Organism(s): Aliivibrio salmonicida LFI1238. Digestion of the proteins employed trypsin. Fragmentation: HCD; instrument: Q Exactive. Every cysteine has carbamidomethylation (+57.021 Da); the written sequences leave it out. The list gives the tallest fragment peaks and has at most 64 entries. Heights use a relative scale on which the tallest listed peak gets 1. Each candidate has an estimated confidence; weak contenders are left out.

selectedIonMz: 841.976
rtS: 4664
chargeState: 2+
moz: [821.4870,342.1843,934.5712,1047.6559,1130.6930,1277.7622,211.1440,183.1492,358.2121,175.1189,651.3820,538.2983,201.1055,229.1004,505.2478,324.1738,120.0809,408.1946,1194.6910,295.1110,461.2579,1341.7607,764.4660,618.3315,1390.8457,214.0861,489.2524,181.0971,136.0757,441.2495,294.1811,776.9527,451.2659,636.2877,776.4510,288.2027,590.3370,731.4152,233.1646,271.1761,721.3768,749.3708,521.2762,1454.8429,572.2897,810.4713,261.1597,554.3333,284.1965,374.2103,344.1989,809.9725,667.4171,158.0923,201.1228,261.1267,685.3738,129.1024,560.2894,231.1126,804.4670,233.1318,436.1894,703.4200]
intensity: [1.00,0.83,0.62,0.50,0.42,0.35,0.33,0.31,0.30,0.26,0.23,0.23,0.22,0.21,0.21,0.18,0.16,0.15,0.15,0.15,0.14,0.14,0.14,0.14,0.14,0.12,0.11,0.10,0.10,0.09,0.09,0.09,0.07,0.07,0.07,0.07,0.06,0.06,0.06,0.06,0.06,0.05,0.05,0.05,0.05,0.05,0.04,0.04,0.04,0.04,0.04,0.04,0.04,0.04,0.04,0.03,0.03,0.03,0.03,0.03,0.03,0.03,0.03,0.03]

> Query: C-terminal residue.
R (arginine).

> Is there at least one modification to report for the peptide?
Yes. Modification(s): oxidation on M5.

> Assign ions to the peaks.
Imm-F at 120.0809; Imm-Y at 136.0757; y1-NH3 at 158.0923; y1 at 175.1189; internal-PL-CO at 183.1492; a2 at 201.1055; internal-LS at 201.1228; internal-PL at 211.1440; b2 at 229.1004; internal-M(+15.99)L-CO at 233.1318; internal-LF-CO at 233.1646; internal-M(+15.99)L at 261.1267; internal-LF at 261.1597; y2-NH3 at 271.1761; internal-LLG at 284.1965; y2 at 288.2027; internal-FM(+15.99) at 295.1110; b3-H2O at 324.1738; b3 at 342.1843; internal-PLF at 358.2121; internal-M(+15.99)LL at 374.2103; internal-LFM(+15.99) at 408.1946; y3 at 451.2659; a4 at 461.2579; b4 at 489.2524; internal-PLFM(+15.99) at 505.2478; y4-NH3 at 521.2762; y4 at 538.2983; b5-CH4SO at 572.2897; internal-PLFM(+15.99)L at 618.3315; b5 at 636.2877; y5 at 651.3820; b6-CH4SO at 685.3738; a6 at 721.3768; internal-PLFM(+15.99)LL at 731.4152; b6 at 749.3708; y6 at 764.4660; y13(2+) at 776.4510; y13(2+) M+1 at 776.9527; y7-NH3 at 804.4670; precursor-CH4SO(2+) at 809.9725; precursor-CH4SO(2+) M+1 at 810.4713; y7 at 821.4870; y8 at 934.5712; y9 at 1047.6559; y10-CH4SO at 1130.6930; y10 at 1194.6910; y11-CH4SO at 1277.7622; y11 at 1341.7607; y12-CH4SO at 1390.8457; y12 at 1454.8429

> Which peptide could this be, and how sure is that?
#1 MPLFM(+15.99)LLGLLSYLR 0.99

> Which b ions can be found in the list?
b2, b3, b4, b5 and b6.

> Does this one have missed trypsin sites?
There are none.

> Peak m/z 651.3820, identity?
That's y5 at m/z 651.3820, in other words the last 5 residues (LSYLR), charge 1+.